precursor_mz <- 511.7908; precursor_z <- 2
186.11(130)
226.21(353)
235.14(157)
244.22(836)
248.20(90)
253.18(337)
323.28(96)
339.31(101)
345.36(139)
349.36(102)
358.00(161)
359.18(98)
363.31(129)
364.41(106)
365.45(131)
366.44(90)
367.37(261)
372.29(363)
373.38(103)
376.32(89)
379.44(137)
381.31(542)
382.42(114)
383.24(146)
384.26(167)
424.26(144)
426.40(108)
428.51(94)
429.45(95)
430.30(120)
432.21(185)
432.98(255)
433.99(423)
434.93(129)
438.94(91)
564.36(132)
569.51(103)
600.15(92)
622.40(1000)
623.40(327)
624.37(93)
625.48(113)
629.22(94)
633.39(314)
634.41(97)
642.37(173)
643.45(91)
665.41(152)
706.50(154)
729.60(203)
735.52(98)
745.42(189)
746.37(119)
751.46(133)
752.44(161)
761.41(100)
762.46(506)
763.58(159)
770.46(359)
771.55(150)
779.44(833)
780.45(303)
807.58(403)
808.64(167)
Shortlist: {"NTK[Carbamidomethyl]LQHPK": 0.75}
Fragment annotation:
186.11(130) = ?
226.21(353) = y2-H2O+
235.14(157) = ?
244.22(836) = y2+
248.20(90) = ?
253.18(337) = ?
323.28(96) = ?
339.31(101) = ?
345.36(139) = ?
349.36(102) = ?
358.00(161) = ?
359.18(98) = ?
363.31(129) = ?
364.41(106) = ?
365.45(131) = ?
366.44(90) = ?
367.37(261) = ?
372.29(363) = ?
373.38(103) = ?
376.32(89) = ?
379.44(137) = ?
381.31(542) = y3+
382.42(114) = y3+ 13C
383.24(146) = b3-H2O+
384.26(167) = b3-NH3+
424.26(144) = ?
426.40(108) = ?
428.51(94) = ?
429.45(95) = ?
430.30(120) = ?
432.21(185) = ?
432.98(255) = ?
433.99(423) = ?
434.93(129) = ?
438.94(91) = ?
564.36(132) = ?
569.51(103) = ?
600.15(92) = ?
622.40(1000) = y5+
623.40(327) = y5+ 13C
624.37(93) = ?
625.48(113) = ?
629.22(94) = ?
633.39(314) = ?
634.41(97) = ?
642.37(173) = b5+
643.45(91) = b5+ 13C
665.41(152) = ?
706.50(154) = ?
729.60(203) = ?
735.52(98) = ?
745.42(189) = ?
746.37(119) = ?
751.46(133) = ?
752.44(161) = ?
761.41(100) = b6-H2O+
762.46(506) = b6-NH3+
763.58(159) = b6-NH3+ 13C
770.46(359) = ?
771.55(150) = ?
779.44(833) = b6+
780.45(303) = b6+ 13C
807.58(403) = y6+
808.64(167) = y6+ 13C

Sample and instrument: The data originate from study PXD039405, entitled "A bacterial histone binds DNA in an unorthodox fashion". Recorded for this sample: organism: Bdellovibrio bacteriovorus; material: cells; extract: sucrose gradient top fraction (soluble cytosolic proteins); method: LTQ Orbitrap Velos, CID, 120 min stepped gradient. Protease used: trypsin. The peptide ions were fragmented by CID. Fragment masses are of low resolution, good to about 0.5 m/z.